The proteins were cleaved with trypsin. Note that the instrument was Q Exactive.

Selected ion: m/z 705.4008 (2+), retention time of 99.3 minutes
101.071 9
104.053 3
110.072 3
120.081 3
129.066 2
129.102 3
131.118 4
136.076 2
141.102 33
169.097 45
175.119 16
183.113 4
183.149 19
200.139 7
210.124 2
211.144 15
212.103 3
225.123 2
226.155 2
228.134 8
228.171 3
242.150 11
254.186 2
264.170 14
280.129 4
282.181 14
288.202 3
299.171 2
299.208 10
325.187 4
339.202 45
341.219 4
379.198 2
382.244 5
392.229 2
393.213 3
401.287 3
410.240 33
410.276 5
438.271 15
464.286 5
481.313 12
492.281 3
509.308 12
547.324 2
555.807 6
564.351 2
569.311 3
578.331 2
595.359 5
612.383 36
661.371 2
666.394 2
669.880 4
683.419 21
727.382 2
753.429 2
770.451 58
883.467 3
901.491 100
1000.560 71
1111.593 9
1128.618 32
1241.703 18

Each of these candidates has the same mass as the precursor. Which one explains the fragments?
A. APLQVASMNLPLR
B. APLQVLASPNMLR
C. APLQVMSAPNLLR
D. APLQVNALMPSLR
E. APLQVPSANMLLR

C, that is, APLQVMSAPNLLR.

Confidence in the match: confident
Annotation: [(101.071, "immonium Q"), (104.053, "immonium M"), (141.102, "a2"), (169.097, "b2"), (175.119, "y1"), (183.149, "int. PL-28"), (200.139, "int. QV-28"), (211.144, "int. PL"), (212.103, "int. PN"), (228.134, "int. QV"), (242.150, "int. LQ"), (254.186, "a3"), (264.170, "b3-18"), (282.181, "b3"), (288.202, "y2"), (325.187, "int. PNL"), (339.202, "int. PLQ"), (341.219, "int. LQV"), (382.244, "a4"), (392.229, "b4-18"), (393.213, "b4-17"), (401.287, "y3"), (410.240, "b4"), (438.271, "int. PLQV"), (481.313, "a5"), (492.281, "b5-17"), (509.308, "b5"), (555.807, "y10-18^2+"), (569.311, "int. PLQVM"), (595.359, "y5-17"), (612.383, "y5"), (661.371, "y12-17^2+"), (666.394, "y6-17"), (669.880, "y12^2+"), (683.419, "y6"), (727.382, "b7"), (753.429, "y7-17"), (770.451, "y7"), (901.491, "y8"), (1000.560, "y9"), (1111.593, "y10-17"), (1128.618, "y10"), (1241.703, "y11")]